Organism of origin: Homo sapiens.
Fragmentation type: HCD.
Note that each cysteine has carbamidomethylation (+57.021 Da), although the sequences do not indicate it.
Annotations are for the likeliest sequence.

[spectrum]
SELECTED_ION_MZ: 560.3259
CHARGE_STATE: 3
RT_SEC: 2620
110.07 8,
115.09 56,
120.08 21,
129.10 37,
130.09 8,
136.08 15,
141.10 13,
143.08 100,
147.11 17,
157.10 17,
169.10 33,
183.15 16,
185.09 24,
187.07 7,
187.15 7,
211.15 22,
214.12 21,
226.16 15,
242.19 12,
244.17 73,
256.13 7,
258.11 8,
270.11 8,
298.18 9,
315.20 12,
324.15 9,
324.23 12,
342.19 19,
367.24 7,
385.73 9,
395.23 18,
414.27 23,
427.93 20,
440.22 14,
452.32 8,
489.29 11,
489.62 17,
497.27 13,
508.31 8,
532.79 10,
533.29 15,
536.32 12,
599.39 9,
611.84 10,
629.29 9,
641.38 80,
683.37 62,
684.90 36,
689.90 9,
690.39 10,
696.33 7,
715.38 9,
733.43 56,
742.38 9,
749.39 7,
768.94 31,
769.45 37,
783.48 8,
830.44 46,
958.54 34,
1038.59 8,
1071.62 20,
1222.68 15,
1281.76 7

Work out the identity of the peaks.
147.11 y1, 244.17 y2, 315.20 y3, 414.27 y4, 683.37 y7, 342.19 y7++, 830.44 y8, 958.54 y9, 1071.62 y10, 536.32 y10++, 1281.76 y12, 641.38 y12++, 684.90 y13++, 733.43 y14++, 489.29 y14+++, 768.94 y15++, 143.08 b2, 214.12 b3, 129.10 y1-H2O, 130.09 y1-NH3, 226.16 y2-H2O, 298.18 y3-NH3, 115.09 a2, 141.10 int(AP-CO), 157.10 int(PS-CO), 169.10 int(AP), 183.15 int(PI-CO), 185.09 int(PS), 211.15 int(PI), 242.19 int(IK), 256.13 int(APS), 270.11 int(PGD), 324.23 int(PII), 395.23 int(PSPI), 440.22 int(PGDVA), 452.32 int(PIIK), 508.31 int(PSPII), 599.39 int(PIIKF), 120.08 immonium F, 489.62 y14+++ 13C, 769.45 y15++ 13C

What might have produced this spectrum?
1) AAAPSPIIKFPGDVAPK | very strong